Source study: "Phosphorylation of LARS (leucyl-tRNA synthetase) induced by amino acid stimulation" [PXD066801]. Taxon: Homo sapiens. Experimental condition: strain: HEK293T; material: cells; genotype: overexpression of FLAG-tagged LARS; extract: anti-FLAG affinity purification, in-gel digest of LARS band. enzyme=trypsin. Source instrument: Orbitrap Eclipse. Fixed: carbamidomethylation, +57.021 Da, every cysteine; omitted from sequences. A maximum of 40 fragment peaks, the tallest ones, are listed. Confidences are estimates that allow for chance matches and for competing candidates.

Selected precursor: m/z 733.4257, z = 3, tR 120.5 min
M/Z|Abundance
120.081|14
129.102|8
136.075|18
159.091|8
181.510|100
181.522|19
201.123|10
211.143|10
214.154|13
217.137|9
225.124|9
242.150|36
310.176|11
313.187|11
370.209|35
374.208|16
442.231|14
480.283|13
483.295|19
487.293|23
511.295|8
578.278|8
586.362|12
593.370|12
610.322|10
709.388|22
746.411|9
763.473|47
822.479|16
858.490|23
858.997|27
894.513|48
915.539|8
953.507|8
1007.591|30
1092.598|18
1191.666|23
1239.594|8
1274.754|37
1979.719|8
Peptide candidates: {"LQQIPSKEPAVLMGILGIYK": 0.99}
PTMs: none
Elemental formula: C102H172N24O27S
Precursor mass error: +0.4 ppm
Intensity explained: 64%
Cleavages seen: 12 of 19
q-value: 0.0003
From protein: SCY1-like protein 2 (SCYL2, Q6P3W7)
Residues: 532-551
Protein's organism: Homo sapiens
Termini: one end was not made by the enzyme
Residues the ladder does not order: L1-Q2, P5-E8, G14-I15, G17-I18, Y19-K20
Peak assignments: 129.102 is y1-H2O; 136.075 is immonium Y; 211.143 is int IP; 214.154 is a2; 225.124 is b2-NH3; 242.150 is b2; 310.176 is y2; 313.187 is int PSK; 370.209 is b3; 442.231 is int PSKE; 480.283 is y4; 483.295 is b4; 511.295 is b9++; 593.370 is y5; 610.322 is int PSKEPA; 709.388 is b13-H2O++; 763.473 is y7; 858.490 is y16++; 858.997 is y16++ isotope; 894.513 is y8; 1007.591 is y9; 1092.598 is b10; 1191.666 is b11; 1274.754 is y12